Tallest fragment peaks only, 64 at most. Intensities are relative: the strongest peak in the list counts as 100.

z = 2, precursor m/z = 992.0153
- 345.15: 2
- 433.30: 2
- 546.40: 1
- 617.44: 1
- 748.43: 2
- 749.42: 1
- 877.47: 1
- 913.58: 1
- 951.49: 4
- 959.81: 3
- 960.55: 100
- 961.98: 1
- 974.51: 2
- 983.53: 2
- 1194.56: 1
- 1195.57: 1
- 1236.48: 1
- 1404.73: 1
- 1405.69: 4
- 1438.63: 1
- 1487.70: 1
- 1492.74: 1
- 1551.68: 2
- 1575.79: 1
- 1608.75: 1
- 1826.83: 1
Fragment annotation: 433.30 = y2 +GK(+229.16); 546.40 = y3 +L; 617.44 = y4 +A; 748.43 = y5 +M; 877.47 = y6 +E; 345.15 = b1 +(+229.16)-D; 960.55 = y7-H2O
Proposed sequence: (+229.16)-DM(+15.99)SPLSETEMALGK(+229.16) (0.99)
PTMs: a TMT 6/10/11-plex tag on the N-terminus, oxidation on M2 and a TMT 6/10/11-plex tag on K14
Molecular formula: C78[13C]8H145N17[15N]2O29S2
Mass error: +2.7 ppm
Matched intensity: 77%
Backbone bonds with an ion: 6 of 13
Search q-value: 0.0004
Taxon: Homo sapiens
Precursor neutral mass: 1982.016 Da
Stretches of unproven order: M2-T8, G13-K14

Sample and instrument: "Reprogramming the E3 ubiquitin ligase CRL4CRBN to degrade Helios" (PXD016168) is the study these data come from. Organism(s): Homo sapiens. Sample conditions: run type: fraction series; strain: Jurkat; material: cells; health: T-cell acute lymphoblastic leukemia cell line; time: 4 hours; tmt channels: vehicle (DMSO) x3, ALV1 1 µM, ALV2 1 µM; fraction: 2. Proteolytic enzyme: trypsin. Fragmentation was carried out by CID, with Orbitrap Fusion Lumos as the instrument. MS2 resolution: low (0.5 m/z tolerance).